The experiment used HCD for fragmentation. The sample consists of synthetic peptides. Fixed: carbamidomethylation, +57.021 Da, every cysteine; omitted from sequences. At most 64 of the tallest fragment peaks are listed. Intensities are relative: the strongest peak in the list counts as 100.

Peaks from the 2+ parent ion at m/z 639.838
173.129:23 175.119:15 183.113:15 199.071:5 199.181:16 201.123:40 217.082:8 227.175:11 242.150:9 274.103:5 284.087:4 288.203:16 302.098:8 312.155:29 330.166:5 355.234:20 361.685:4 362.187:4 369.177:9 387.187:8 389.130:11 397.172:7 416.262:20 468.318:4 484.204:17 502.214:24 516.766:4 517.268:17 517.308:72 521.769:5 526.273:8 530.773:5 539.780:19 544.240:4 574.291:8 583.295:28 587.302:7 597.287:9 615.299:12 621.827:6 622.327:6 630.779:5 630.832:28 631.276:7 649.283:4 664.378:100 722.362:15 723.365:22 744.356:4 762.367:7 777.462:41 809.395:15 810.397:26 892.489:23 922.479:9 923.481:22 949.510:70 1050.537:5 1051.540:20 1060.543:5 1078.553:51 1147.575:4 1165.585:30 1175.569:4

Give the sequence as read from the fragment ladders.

Charge 2+ and m/z 639.838 put the neutral mass of the precursor at 1277.661 Da.

y series, read from the C-terminus, beginning at water plus a proton (19.018):
y1 175.119: +156.101 = R
y2 288.203: +113.084 = L/I
y3 416.262: +128.059 = Q
y4 517.308: +101.046 = T
y5 664.378: +147.070 = F
y6 777.462: +113.084 = L/I
y7 892.489: +115.027 = D
y8 949.510: +57.021 = G
y9 1078.553: +129.043 = E
y10 1165.585: +87.032 = S
MH+ minus the last y ion: 113.08 = L/I

b ions: N-terminus first, starting mass one proton (1.007):
b2 201.123: +200.116 = a mass that would fit L/I + S, or T + V
b3 330.166: +129.043 = E
b4 387.187: +57.021 = G
b5 502.214: +115.027 = D
b6 615.299: +113.085 = L/I
b7 762.367: +147.068 = F

Matched to LSEGDLFTQLR, 1277.662 Da calc. The steps do not tell L from I, so the letters chosen there are not shown by the ladders.

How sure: confident
Peak identities:
a2	173.13
y1	175.12
b2-H2O	183.11
int SE-H2O	199.07
b2	201.12
int SE	217.08
int QL	242.15
int SEG	274.10
int EGD-H2O	284.09
y2	288.20
int EGD	302.10
b3-H2O	312.16
b3	330.17
b4-H2O	369.18
b4	387.19
int SEGD	389.13
y3	416.26
b5-H2O	484.20
b5	502.21
y4	517.31
y9-H2O^2	530.77
y9^2	539.78
y10-H2O^2	574.29
y10^2	583.30
a6	587.30
b6-H2O	597.29
b6	615.30
precursor-H2O^2	630.83
y5	664.38
b7-H2O	744.36
b7	762.37
y6	777.46
y7	892.49
y8	949.51
y9-H2O	1060.54
y9	1078.55
y10-H2O	1147.58
y10	1165.59